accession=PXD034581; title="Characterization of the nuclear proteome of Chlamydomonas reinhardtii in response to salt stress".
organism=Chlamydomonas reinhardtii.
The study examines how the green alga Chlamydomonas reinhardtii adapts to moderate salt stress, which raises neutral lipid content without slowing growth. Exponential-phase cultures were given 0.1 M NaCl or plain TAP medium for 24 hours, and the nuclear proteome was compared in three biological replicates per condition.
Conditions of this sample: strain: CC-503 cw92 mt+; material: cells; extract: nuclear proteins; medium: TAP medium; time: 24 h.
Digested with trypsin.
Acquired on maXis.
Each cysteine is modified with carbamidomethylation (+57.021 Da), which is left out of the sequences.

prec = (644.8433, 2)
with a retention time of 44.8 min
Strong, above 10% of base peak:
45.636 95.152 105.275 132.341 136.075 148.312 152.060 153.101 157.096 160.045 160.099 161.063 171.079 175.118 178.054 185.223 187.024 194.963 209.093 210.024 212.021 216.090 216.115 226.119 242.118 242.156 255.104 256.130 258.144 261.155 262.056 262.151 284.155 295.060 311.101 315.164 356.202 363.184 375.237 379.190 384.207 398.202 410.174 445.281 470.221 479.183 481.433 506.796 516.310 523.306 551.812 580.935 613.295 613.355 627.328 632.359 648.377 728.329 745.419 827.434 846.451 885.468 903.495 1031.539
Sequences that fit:
1. SGLGAGTSAAALAGGK (confidence 0.90)
Calculated monoisotopic mass: 1287.6783 Da | Precursor mass error: -4.8 ppm | Source protein: Putative rRNA methyltransferase (CHLRE_12g529500v5, A0A2K3D4Q6) | Position in protein: 656-671 | Species: Chlamydomonas reinhardtii
Ion assignments: b3 = 258.14 | y3 = 261.16 | b4 = 315.16 | y5 = 445.28 | y6 = 516.31 | b8-18 = 613.30 | y9 = 745.42 | y11-18 = 885.47 | y11 = 903.50 | y13 = 1031.54